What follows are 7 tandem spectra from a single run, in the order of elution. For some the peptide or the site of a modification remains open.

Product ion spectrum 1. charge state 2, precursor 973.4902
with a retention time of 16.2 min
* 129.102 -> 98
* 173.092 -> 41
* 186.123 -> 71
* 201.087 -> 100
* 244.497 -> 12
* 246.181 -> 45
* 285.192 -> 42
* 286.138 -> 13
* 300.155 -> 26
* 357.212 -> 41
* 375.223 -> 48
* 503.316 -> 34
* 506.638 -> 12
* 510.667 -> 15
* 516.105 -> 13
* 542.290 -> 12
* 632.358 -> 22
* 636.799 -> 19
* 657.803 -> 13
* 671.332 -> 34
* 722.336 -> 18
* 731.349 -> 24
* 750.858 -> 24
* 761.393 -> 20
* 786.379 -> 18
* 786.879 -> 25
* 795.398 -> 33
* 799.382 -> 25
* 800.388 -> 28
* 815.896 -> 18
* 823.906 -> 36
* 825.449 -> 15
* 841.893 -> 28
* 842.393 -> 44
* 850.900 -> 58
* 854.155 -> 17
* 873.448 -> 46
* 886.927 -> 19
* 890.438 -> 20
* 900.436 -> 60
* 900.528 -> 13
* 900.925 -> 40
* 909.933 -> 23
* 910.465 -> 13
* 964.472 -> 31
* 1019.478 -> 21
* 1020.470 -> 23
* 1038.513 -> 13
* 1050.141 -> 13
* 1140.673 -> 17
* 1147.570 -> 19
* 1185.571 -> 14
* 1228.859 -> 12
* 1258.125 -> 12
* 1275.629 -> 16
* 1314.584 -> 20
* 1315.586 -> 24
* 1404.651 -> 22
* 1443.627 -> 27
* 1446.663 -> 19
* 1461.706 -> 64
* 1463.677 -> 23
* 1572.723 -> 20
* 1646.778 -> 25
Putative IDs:
1. AEVGKGEQKEEEEKEVK 99%
Ions assigned:
129.102,y1-H2O
173.092,a2
186.123,int(GK)
201.087,b2
246.181,y2
285.192,int(VGK)
286.138,int(EVG)
300.155,b3
357.212,y3-H2O
375.223,y3
503.316,y4
542.290,b6
632.358,y5
657.803,b12(2+)
671.332,b7
722.336,b13(2+)
731.349,y12(2+)
761.393,y6
786.379,b14(2+)
786.879,y13-NH3(2+)
795.398,y13(2+)
799.382,b8
823.906,y14(2+)
841.893,b15-H2O(2+)
842.393,b15-NH3(2+)
850.900,b15(2+)
873.448,y15(2+)
890.438,y7
900.436,b16(2+)
910.465,b9-NH3
964.472,precursor-H2O(2+)
1019.478,y8
1038.513,b10-H2O
1147.570,y9
1185.571,b11
1275.629,y10
1314.584,b12
1315.586,b12 isotope
1404.651,y11
1443.627,b13
1461.706,y12

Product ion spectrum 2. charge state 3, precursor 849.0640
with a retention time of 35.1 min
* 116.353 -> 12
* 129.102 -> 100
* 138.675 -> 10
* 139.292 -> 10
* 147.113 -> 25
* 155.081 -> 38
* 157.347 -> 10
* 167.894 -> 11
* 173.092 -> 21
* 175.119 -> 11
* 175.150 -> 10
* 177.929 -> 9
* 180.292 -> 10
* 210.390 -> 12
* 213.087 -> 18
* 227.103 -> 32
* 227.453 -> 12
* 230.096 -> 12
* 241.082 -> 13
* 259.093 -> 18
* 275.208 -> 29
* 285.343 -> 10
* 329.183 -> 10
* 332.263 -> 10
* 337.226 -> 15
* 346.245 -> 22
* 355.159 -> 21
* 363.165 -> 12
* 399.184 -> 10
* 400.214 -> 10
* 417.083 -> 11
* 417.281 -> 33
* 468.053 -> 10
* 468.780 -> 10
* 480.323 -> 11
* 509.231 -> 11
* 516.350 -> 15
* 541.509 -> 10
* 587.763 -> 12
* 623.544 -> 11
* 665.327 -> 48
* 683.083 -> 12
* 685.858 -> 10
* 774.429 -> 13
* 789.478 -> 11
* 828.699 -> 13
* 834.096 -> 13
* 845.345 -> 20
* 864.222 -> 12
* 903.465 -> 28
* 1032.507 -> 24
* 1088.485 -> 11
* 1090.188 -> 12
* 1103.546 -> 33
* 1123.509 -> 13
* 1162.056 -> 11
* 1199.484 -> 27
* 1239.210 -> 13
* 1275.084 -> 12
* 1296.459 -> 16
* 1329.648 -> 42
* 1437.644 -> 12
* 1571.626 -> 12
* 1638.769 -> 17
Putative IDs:
1. (carb)-KEAAEEKEEEPEAEEEEVAAKK 80%
2. KEAAEEK(carb)EEEPEAEEEEVAAKK 10%
The fragments leave the site open.
Ions assigned (top candidate):
129.102,y1-H2O
147.113,y1
275.208,y2
346.245,y3
355.159,b3-NH3
417.281,y4
516.350,y5
665.327,y12(2+)
774.429,y7
903.465,y8
1032.507,y9
1103.546,y10
1199.484,b10-NH3
1329.648,y12

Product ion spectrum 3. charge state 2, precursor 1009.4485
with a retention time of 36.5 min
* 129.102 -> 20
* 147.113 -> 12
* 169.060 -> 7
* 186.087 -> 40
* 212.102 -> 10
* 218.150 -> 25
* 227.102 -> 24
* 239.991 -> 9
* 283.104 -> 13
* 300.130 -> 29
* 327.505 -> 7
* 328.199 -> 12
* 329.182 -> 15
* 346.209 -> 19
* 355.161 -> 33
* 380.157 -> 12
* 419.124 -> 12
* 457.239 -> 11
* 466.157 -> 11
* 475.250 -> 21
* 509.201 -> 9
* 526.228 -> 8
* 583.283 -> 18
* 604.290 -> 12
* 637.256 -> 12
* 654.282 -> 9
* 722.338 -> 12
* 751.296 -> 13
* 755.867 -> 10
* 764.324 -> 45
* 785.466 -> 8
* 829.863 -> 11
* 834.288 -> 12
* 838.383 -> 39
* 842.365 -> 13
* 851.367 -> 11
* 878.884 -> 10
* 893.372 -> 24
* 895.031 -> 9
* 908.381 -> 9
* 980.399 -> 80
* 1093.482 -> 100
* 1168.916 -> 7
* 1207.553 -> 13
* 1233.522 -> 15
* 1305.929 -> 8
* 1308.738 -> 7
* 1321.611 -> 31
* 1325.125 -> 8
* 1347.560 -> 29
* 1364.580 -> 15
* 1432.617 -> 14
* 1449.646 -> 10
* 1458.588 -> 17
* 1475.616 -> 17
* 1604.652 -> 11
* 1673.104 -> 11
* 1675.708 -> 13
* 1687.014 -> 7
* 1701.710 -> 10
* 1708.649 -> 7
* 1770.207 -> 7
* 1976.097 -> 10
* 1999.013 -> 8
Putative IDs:
1. ANNPEQNR(cit)LSEC(cam)EEQAK 99%
Ions assigned:
129.102,y1-H2O
147.113,y1
169.060,b2-NH3
186.087,b2
212.102,int(NP)
218.150,y2
227.102,int(PE)
283.104,b3-NH3
300.130,b3
328.199,y3-H2O
329.182,y3-NH3
346.209,y3
355.161,int(PEQ)
380.157,b4-NH3
419.124,int(EC(cam)E)
457.239,y4-H2O
475.250,y4
509.201,b5-NH3
526.228,b5
604.290,y5
637.256,b6-NH3
654.282,b6
751.296,b7-NH3
764.324,y6
851.367,y14-NH3(2+)
893.372,y7
908.381,b8-NH3
980.399,y8
1093.482,y9

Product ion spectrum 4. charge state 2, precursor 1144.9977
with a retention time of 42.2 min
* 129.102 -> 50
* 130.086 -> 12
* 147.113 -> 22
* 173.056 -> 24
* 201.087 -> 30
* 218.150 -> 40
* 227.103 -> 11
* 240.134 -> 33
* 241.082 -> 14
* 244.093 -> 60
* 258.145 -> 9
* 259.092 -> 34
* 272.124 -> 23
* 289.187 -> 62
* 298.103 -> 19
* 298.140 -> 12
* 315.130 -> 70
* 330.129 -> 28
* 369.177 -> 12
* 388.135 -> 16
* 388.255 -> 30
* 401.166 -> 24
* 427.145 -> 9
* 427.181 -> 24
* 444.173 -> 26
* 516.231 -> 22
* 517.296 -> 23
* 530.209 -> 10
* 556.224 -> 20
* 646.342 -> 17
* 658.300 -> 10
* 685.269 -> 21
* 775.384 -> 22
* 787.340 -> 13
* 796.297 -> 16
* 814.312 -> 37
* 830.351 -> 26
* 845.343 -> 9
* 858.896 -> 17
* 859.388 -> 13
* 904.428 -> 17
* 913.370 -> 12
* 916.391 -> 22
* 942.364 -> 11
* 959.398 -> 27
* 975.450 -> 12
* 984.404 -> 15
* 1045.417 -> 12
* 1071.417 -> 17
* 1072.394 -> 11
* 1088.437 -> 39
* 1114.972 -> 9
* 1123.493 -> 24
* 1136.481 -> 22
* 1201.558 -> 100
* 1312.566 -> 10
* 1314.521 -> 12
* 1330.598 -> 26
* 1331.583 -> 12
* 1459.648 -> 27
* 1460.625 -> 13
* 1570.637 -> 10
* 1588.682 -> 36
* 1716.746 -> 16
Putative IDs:
1. (carb)-EAAEEKEEEPEAEEEEVAAK 99%
Ions assigned:
129.102,y1-H2O
130.086,y1-NH3
147.113,y1
173.056,b1
201.087,int(AE)
218.150,y2
227.103,int(EP)
240.134,int(EK-H2O)
241.082,int(EE-H2O)
244.093,b2
258.145,int(EK)
259.092,int(EE)
272.124,int(AAE)
289.187,y3
298.140,int(PEA)
315.130,b3
330.129,int(AEE)
388.135,int(EEE)
388.255,y4
401.166,int(AAEE)
427.181,int(EPEA)
444.173,b4
516.231,int(EEKE)
517.296,y5
556.224,int(PEAEE)
646.342,y6
685.269,int(PEAEEE)
775.384,y7
830.351,b7
858.896,y15(2+)
904.428,y8
942.364,b8-NH3
959.398,b8
975.450,y9
1071.417,b9-NH3
1088.437,b9
1136.481,precursor-NH3(2+)
1201.558,y11
1314.521,b11
1330.598,y12
1459.648,y13
1588.682,y14

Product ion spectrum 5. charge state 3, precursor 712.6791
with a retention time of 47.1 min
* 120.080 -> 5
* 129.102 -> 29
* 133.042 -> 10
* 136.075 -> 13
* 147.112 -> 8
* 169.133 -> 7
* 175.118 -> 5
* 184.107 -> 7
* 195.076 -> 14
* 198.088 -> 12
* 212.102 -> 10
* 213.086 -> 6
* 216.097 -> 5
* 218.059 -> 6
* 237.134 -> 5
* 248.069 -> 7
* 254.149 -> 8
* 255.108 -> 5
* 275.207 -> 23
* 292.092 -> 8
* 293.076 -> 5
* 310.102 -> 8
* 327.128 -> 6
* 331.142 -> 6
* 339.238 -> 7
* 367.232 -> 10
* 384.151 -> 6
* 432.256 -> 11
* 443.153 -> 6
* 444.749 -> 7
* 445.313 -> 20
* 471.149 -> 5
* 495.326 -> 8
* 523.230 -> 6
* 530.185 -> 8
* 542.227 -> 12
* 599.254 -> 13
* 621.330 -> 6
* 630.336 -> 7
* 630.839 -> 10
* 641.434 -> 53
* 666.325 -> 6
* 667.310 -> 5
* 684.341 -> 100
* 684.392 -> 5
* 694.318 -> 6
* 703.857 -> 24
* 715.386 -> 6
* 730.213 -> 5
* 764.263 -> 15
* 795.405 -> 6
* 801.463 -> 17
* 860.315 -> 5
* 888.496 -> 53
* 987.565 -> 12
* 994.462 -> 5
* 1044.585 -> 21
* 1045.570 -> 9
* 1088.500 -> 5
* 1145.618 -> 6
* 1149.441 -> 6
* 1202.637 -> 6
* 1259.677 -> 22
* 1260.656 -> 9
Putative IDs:
1. NPN(deam)GYC(cam)GLGGTGVSC(cam)PVGIKK 95%
Ions assigned:
129.102,y1-H2O
133.042,imm. C(cam)
136.075,imm. Y
147.112,y1
184.107,a2
195.076,b2-NH3
198.088,int(GGT-H2O)
212.102,b2
213.086,int(PN(deam))
216.097,int(GGT)
218.059,int(C(cam)G)
248.069,int(SC(cam))
254.149,int(PVG)
275.207,y2
310.102,b3-NH3
327.128,b3
331.142,int(C(cam)GL)
367.232,int(PVGI)
384.151,b4
444.749,y8(2+)
445.313,y4
495.326,int(PVGIK)
530.185,b5-NH3
621.330,y13-H2O(2+)
630.336,y13(2+)
630.839,y13(2+) isotope
641.434,y6
715.386,y15(2+)
764.263,b7
795.405,y16(2+)
801.463,y7
860.315,b8-NH3
888.496,y8
987.565,y9
1044.585,y10
1145.618,y11
1202.637,y12
1259.677,y13

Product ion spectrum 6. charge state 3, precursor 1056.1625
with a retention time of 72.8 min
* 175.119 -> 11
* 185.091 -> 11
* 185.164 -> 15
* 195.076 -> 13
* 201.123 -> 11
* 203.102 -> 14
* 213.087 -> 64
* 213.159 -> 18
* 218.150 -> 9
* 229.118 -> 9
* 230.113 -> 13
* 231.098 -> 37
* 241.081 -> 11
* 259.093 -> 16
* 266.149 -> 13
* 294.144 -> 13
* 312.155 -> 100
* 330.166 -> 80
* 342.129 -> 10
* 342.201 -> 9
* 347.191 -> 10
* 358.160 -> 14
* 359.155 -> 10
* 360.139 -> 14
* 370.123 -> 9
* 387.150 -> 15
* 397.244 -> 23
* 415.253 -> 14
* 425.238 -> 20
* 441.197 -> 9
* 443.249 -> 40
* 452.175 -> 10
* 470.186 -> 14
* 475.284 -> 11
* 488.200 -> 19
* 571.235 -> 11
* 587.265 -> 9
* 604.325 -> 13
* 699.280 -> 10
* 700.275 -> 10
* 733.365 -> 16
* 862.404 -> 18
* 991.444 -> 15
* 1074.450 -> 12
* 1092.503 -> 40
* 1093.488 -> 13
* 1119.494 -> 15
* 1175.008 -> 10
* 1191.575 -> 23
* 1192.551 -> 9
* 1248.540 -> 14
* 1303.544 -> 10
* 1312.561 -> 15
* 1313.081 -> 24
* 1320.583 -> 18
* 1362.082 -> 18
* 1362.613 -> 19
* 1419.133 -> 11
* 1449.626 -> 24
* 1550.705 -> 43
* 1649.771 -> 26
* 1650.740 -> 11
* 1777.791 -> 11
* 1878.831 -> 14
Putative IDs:
1. ETVIVEEQTEETQVTEEVTEEEEKEAK as its M+1 isotope 65%
2. ETVIVEEQ(deam)TEETQVTEEVTEEEEKEAK 25%
A deamidated peptide is hard to tell from a heavier isotope of the unmodified one.
Ions assigned (top candidate):
185.164,int(VI-CO)
201.123,y2-NH3
203.102,a2
213.087,b2-H2O
213.159,int(VI)
218.150,y2
229.118,int(VE)
230.113,int(QT)
231.098,b2
241.081,int(EE-H2O)
259.093,int(EE)
312.155,b3-H2O
330.166,b3
342.129,int(TEE-H2O)
342.201,int(IVE)
347.191,y3
358.160,int(VEE)
359.155,int(EQT)
360.139,int(TEE)
387.150,int(EEQ)
415.253,a4
425.238,b4-H2O
443.249,b4
475.284,y4
488.200,int(EEQT)
604.325,y5
733.365,y6
862.404,y7
991.444,y8
1092.503,y9
1119.494,y19(2+)
1175.008,y20-NH3(2+)
1191.575,y10
1312.561,y22(2+)
1550.705,y13
1649.771,y14

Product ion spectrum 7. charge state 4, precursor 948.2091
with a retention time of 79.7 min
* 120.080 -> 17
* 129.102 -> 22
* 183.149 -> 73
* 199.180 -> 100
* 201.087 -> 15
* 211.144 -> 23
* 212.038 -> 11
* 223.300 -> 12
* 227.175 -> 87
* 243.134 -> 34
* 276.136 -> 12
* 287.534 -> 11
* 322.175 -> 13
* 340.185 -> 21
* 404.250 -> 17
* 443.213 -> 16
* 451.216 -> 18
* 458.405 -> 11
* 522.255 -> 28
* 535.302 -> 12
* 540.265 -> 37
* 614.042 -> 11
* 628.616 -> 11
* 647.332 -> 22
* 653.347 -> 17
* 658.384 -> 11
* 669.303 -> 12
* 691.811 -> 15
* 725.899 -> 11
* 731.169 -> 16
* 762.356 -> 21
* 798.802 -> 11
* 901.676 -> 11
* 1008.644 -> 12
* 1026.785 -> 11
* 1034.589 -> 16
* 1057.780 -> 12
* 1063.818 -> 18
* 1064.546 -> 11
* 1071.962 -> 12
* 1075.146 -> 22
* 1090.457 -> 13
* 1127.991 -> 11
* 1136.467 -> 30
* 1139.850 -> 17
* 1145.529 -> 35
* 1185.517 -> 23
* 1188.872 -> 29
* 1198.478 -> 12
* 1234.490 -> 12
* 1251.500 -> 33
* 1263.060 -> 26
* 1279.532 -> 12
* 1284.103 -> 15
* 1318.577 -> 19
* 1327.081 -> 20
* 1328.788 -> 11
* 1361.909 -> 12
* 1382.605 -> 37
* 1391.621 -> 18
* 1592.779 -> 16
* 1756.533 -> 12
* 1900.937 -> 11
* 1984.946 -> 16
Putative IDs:
1. LLEPLEAEIQQGVNLKEEDFN(deam)KDMNEDNEGTVK 30%
2. LLEPLEAEIQQGVN(deam)LKEEDFNKDMNEDNEGTVK 25%
3. LLEPLEAEIQQGVNLKEEDFNKDMNEDNEGTVK as its M+1 isotope 15%
4. LLEPLEAEIQ(deam)QGVNLKEEDFNKDMNEDNEGTVK 10%
Ions assigned (top candidate):
120.080,imm. F
129.102,y1-H2O
199.180,a2
227.175,b2
322.175,int(LEP-H2O)
340.185,int(LEP)
404.250,y4
443.213,int(LEAE)
540.265,int(PLEAE)
647.332,y6
653.347,int(PLEAEI)
762.356,y7
1071.962,y18(2+)
1136.467,y10
1145.529,y30(3+)
1185.517,y20(2+)
1234.490,y11-NH3
1251.500,y11
1318.577,y23-H2O(2+)
1382.605,y24-H2O(2+)
1391.621,y24(2+)

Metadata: The sample under study is from Homo sapiens. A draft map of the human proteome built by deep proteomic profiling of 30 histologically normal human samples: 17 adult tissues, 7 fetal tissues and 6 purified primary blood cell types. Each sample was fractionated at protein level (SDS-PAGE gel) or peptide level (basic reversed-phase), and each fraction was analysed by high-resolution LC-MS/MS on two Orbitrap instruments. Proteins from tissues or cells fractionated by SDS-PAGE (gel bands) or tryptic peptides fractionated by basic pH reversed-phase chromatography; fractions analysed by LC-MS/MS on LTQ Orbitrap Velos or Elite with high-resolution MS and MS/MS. The sample: clinical group: histologically normal; time: adult; material: spinal cord; extract: basic reversed-phase peptide fractionation; method: basic reversed-phase fractionation, LTQ Orbitrap Elite; fraction: 08. Proteins were subjected to digestion with trypsin. Method used for fragmentation: HCD.